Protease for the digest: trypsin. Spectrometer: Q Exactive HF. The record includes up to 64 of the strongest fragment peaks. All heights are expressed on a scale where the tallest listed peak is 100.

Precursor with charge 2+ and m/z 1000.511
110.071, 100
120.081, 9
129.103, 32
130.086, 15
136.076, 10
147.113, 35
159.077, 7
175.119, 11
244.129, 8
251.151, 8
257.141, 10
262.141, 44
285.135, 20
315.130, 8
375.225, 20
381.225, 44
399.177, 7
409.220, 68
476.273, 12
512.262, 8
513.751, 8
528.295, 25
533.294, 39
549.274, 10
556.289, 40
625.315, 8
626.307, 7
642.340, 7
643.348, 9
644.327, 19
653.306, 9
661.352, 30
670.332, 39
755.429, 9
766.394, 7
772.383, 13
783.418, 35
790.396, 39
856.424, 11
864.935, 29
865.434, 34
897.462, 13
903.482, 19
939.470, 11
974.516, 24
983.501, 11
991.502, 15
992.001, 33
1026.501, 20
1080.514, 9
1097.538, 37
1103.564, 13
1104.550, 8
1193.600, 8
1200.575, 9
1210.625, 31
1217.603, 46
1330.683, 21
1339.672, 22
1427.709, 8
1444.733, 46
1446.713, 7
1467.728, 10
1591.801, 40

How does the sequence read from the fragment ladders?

The precursor, m/z 1000.511 with charge state 2+, has neutral mass 1999.007 Da.

Beginning at water plus a proton (19.018), read the y ions from the C-terminus:
y1 147.113: +128.095 = K
y2 262.141: +115.028 = D
y3 375.225: +113.084 = L/I
y4 476.273: +101.048 = T
y5 533.294: +57.021 = G
y6 661.352: +128.058 = Q
y7 790.396: +129.044 = E
y8 903.482: +113.086 = L/I
y9 974.516: +71.034 = A
y10 1103.564: +129.048 = E
y11 1217.603: +114.039 = N
y12 1330.683: +113.080 = L/I
y13 1444.733: +114.050 = N
y14 1591.801: +147.068 = F
Spacing between the final y ion and MH+: 408.21 = an unassigned stretch

Series: b; read from: N-terminus; start: a proton (1.007):
b2 159.077: +158.070 = maybe A + S, or G + T; order not shown
b4 409.220: +250.143 = maybe H + L/I; order not shown
b5 556.289: +147.069 = F
b6 670.332: +114.043 = N
b7 783.418: +113.086 = L/I
b8 897.462: +114.044 = N
b9 1026.501: +129.039 = E
b10 1097.538: +71.037 = A
b11 1210.625: +113.087 = L/I
b12 1339.672: +129.047 = E
b13 1467.728: +128.056 = Q

So far the sequence reads <gap 158.070><gap 250.143>FNLNEALEQGTLDK, with masses in place of the unread parts. Read L as L or I.

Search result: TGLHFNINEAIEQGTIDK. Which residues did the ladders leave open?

158.070: TG, 158.069 by calculation
250.143: LH, 250.143 by calculation
Its calculated mass is 1999.001 Da, and the precursor gives 1999.007.

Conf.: high
Identified fragments:
| m/z | ion |
|---|---|
| 110.071 | imm H |
| 409.220 | b4 |
| 1444.733 | y13 |
| 1217.603 | y11 |
| 262.141 | y2 |
| 381.225 | a4 |
| 556.289 | b5 |
| 1591.801 | y14 |
| 790.396 | y7 |
| 670.332 | b6 |
| 533.294 | y5 |
| 1097.538 | b10 |
| 147.113 | y1 |
| 783.418 | b7 |
| 865.434 | y15++ isotope |
| 992.001 | prec-NH3++ |
| 129.103 | y1-H2O |
| 1210.625 | b11 |
| 661.352 | y6 |
| 864.935 | y15++ |
| 528.295 | a5 |
| 974.516 | y9 |
| 1339.672 | b12 |
| 1330.683 | y12 |
| 1026.501 | b9 |
| 375.225 | y3 |
| 285.135 | int HF |
| 644.327 | y6-NH3 |
| 903.482 | y8 |
| 130.086 | y1-NH3 |
| 991.502 | prec-H2O++ |
| 897.462 | b8 |
| 1103.564 | y10 |
| 772.383 | y7-H2O |
| 476.273 | y4 |
| 856.424 | y15-NH3++ |
| 549.274 | b10++ |
| 1467.728 | b13 |
| 257.141 | int HF-CO |
| 653.306 | b6-NH3 |
| 120.081 | imm F |
| 643.348 | y6-H2O |
| 1200.575 | y11-NH3 |
| 1080.514 | b10-NH3 |
| 1427.709 | y13-NH3 |
| 315.130 | int NEA |
| 251.151 | int LH |
| 513.751 | b9++ |
| 1193.600 | b11-NH3 |
| 512.262 | int LHFN |
| 244.129 | y2-H2O |
| 159.077 | b2 |
| 766.394 | b7-NH3 |
| 642.340 | a6 |
| 399.177 | int HFN |